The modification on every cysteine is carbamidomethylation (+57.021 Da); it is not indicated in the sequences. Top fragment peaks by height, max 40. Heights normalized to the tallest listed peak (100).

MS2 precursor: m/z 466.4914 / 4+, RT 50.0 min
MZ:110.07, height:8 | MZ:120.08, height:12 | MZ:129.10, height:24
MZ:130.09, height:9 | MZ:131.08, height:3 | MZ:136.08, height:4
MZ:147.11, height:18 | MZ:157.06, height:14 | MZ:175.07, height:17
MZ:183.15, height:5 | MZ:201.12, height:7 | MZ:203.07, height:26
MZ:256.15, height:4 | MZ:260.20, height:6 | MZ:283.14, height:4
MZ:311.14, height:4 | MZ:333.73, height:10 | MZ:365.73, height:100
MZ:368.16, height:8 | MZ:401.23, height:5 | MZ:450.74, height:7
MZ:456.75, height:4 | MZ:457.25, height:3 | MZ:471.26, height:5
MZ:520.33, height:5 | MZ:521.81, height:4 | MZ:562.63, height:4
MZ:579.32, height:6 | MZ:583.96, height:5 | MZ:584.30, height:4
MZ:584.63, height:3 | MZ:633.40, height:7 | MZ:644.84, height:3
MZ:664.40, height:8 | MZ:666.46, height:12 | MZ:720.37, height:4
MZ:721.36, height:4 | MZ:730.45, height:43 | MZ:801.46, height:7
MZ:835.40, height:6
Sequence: LKGEM[Oxidation]MDLQHGSLFLK (more likely than not); or LKGEMM[Oxidation]DLQHGSLFLK (less likely)
The site of the modification is ambiguous.
Species: Mus musculus
Observed mass: 1861.936 Da
Explained peaks (best match): 147.11 -> y1, 260.20 -> y2, 664.40 -> y6, 801.46 -> y7, 401.23 -> y7++, 521.81 -> y9++, 579.32 -> y10++, 644.84 -> y11++, 583.96 -> y15+++, 129.10 -> y1-H2O, 130.09 -> y1-NH3, 456.75 -> y8-NH3++, 110.07 -> immonium H, 120.08 -> immonium F

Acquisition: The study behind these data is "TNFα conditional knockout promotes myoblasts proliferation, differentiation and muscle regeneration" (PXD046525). The sample derives from Mus musculus. Conditions of this sample: material: primary myoblasts; genotype: floxed control (Tnf flox); time: 2 days differentiation; extract: cytoplasmic protein fraction. Proteolysis was carried out with trypsin. The fragmentation method was HCD, and the measurements were made on Orbitrap Exploris 480.